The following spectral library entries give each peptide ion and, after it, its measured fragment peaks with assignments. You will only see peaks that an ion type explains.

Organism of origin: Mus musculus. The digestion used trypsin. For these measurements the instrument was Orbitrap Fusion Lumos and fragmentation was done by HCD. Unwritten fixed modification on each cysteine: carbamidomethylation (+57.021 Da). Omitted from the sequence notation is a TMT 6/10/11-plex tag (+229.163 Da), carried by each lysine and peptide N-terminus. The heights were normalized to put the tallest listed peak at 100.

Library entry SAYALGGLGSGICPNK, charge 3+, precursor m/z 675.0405
133.043	12	Imm-C(cam)
136.075	2	Imm-Y
143.118	7	LG-CO internal
145.060	3	GS internal
171.113	3	LG internal
212.103	2	PN internal
228.134	3	LGG internal
230.170	28	tag ion
258.091	2	CP internal
274.123	2	IC internal
285.156	2	GGLG internal
285.676	2	y3-NH3++
289.207	1	a1
294.189	9	y3++
315.166	3	GLGS internal
317.202	7	b1
360.244	3	a2
374.204	7	y4++
376.276	26	y1
388.239	15	b2
473.293	6	y2-NH3
490.319	31	y2
523.307	6	a3
551.303	28	b3
569.362	2	y3-H2O
587.372	100	y3
594.345	5	a4
622.340	69	b4
707.430	4	a5
729.391	2	y4-H2O
730.378	6	y4-NH3
735.425	30	b5
747.402	50	y4
792.446	19	b6
821.473	3	a7
849.467	91	b7
860.484	2	y5
917.505	3	y6
934.556	5	a8
935.559	6	a8 iso1
962.552	13	b8
963.555	14	b8 iso1
1019.572	7	b9
1020.577	9	b9 iso1
1061.568	4	y8
1062.567	4	y8 iso1
1078.609	3	a10
1079.613	4	a10 iso1
1106.607	6	b10
1135.629	2	a11
1145.616	4	b11-H2O
1163.628	14	b11
1164.631	17	b11 iso1
Estimated probability: 99%

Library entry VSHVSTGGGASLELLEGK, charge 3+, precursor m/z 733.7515
173.129	8	SL-CO internal
201.124	5	SL internal
215.139	8	LE-CO internal
216.098	3	TGG internal
230.170	28	tag ion
243.134	11	LE internal
273.120	3	TGGG internal
277.169	13	b3++
301.244	4	a1
324.167	2	SHV internal
326.703	11	b4++
329.239	7	b1
330.166	5	SLE internal
356.220	3	LEL internal
361.214	8	b5-H2O++
370.219	16	b5++
376.276	18	y1
411.738	8	b6-H2O++
416.271	14	b2
420.744	4	b6++
433.298	94	y2
440.249	8	b7-H2O++
449.254	7	b7++
449.756	7	b7++ iso1
468.759	4	b8-H2O++
477.765	17	b8++
497.270	9	b9-H2O++
506.275	62	b9++
525.335	13	a3
532.789	5	b10-H2O++
535.319	5	b3-H2O
541.794	44	b10++
544.330	12	y3-H2O
553.330	61	b3
562.340	100	y3
576.305	76	b11-H2O++
576.806	87	b11-H2O++ iso1
585.310	35	b11++
585.812	44	b11++ iso1
624.404	10	a4
632.847	13	b12-H2O++
633.348	17	b12-H2O++ iso1
641.852	4	b12++
642.353	4	b12++ iso1
652.399	47	b4
675.424	75	y4
697.369	2	b13-H2O++
706.373	19	b13++
706.875	22	b13++ iso1
721.419	4	b5-H2O
739.431	20	b5
788.508	38	y5
822.468	5	b6-H2O
840.479	7	b6
897.500	6	b7
899.541	6	y6-H2O
917.551	28	y6
954.521	7	b8
1011.543	10	b9
1030.635	6	y7
1054.584	6	a10
1082.579	11	b10
1117.667	7	y8
1141.619	2	a11
1142.620	3	a11 iso1
1151.601	8	b11-H2O
1152.603	8	b11-H2O iso1
1169.611	7	b11
1170.614	8	b11 iso1
1282.695	3	b12
1283.700	3	b12 iso1
1411.739	5	b13
1412.739	7	b13 iso1
Estimated probability: 99%

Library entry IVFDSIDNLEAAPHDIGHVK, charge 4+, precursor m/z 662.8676
120.081	11	Imm-F
173.129	7	SI-CO internal
183.113	4	SI-H2O internal
195.088	3	GH internal
200.139	5	NL-CO internal
201.087	4	EA internal
201.124	6	SI internal
207.124	10	PH-CO internal
228.134	6	NL internal
229.118	6	ID internal
230.077	15	DN internal
230.170	30	tag ion
235.119	32	PH internal
243.134	5	LE internal
253.093	14	HD internal
263.103	4	FD internal
315.260	12	a1
343.161	6	IDN internal
343.255	29	b1
350.146	26	PHD internal
366.178	4	HDI internal
376.276	65	y1
414.328	4	a2
421.184	5	APHD internal
423.199	6	HDIG internal
442.323	51	b2
449.272	8	y6++
463.230	7	PHDI internal
475.345	48	y2
517.802	22	y7++
520.252	7	PHDIG internal
561.395	4	a3
566.328	60	y8++
566.829	67	y8++ iso1
589.392	30	b3
601.846	8	y9++
602.348	12	y9++ iso1
612.404	26	y3
637.365	7	y10++
657.310	6	PHDIGH internal
669.425	67	y4
692.881	7	y11-H2O++
701.886	11	y11++
702.388	15	y11++ iso1
704.419	98	b4
763.456	9	a5
773.440	45	b5-H2O
782.509	37	y5
791.451	100	b5
876.539	5	a6
886.523	7	b6-H2O
897.536	41	y6
904.535	13	b6
905.538	14	b6 iso1
1019.561	44	b7
1034.595	10	y7
1035.598	12	y7 iso1
1116.589	6	b8-NH3
1131.647	18	y8
1132.650	22	y8 iso1
1133.606	19	b8
Estimated probability: 99%

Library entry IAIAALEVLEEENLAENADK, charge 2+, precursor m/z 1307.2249
230.170	100	tag ion
244.094	6	EN internal
315.259	25	a1
343.254	53	b1
376.276	88	y1
386.297	8	a2
414.292	81	b2
491.302	15	y2
499.382	16	a3
527.376	64	b3
562.339	18	y3
598.413	72	b4
641.453	10	a5
659.356	13	y4-NH3
669.450	78	b5
676.383	28	y4
782.534	45	b6
805.426	20	y5
876.463	31	y6
911.577	89	b7
989.549	12	y7
1010.645	42	b8
1103.590	23	y8
1123.729	14	b9
1232.633	19	y9
1252.769	14	b10
1298.216	7	precursor-H2O++
1361.676	22	y10
1381.820	10	b11
1490.717	16	y11
1603.802	12	y12
1624.910	11	b13
1702.876	11	y13
Estimated probability: 99%